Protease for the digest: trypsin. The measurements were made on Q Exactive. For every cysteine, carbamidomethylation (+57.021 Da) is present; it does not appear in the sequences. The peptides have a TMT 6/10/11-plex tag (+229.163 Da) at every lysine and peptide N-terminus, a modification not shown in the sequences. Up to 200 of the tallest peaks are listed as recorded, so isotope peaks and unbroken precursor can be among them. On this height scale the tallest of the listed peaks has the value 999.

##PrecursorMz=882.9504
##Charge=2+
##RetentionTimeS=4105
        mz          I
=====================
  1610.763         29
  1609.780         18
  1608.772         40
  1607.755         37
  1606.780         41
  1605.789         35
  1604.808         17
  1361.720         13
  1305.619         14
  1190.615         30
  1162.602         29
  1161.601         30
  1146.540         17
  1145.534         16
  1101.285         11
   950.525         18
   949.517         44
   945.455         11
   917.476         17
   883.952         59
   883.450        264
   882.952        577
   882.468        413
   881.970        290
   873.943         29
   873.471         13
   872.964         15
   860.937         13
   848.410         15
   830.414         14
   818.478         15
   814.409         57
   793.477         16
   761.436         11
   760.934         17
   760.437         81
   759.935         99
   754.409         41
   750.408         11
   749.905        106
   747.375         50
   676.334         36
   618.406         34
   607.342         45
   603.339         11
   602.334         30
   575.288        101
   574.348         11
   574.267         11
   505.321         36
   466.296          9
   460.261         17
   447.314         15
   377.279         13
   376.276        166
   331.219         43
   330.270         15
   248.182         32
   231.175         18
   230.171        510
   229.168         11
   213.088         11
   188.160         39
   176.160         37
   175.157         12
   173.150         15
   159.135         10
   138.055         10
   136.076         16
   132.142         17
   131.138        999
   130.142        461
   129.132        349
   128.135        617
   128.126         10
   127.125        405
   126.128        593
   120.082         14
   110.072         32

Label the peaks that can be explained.
120.082: immonium F
126.128: reporter ion
127.125: reporter ion
128.126: reporter ion
128.135: reporter ion
129.132: reporter ion
130.142: reporter ion
131.138: reporter ion
132.142: reporter ion M+1
136.076: immonium Y
230.171: tag ion
231.175: tag ion M+1
331.219: b1
376.276: y1
377.279: y1 M+1
447.314: y2
460.261: b2
575.288: b3
607.342: y3
676.334: b4
747.375: b5
754.409: y4
830.414: b6-H2O
848.410: b6
873.943: prec-H2O^2
882.952: prec^2
883.450: prec^2 M+1
883.952: prec^2 M+2
917.476: y5
1190.615: y8
1305.619: y9

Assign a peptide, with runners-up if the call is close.
TEDTATYFCAK - 99%

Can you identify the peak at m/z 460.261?
That peak, m/z 460.261, is b2: the first 2 residues (TE), charge 1+.

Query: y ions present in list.
y1, y2, y3, y4, y5, y8 and y9.

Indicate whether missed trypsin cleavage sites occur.
No missed sites.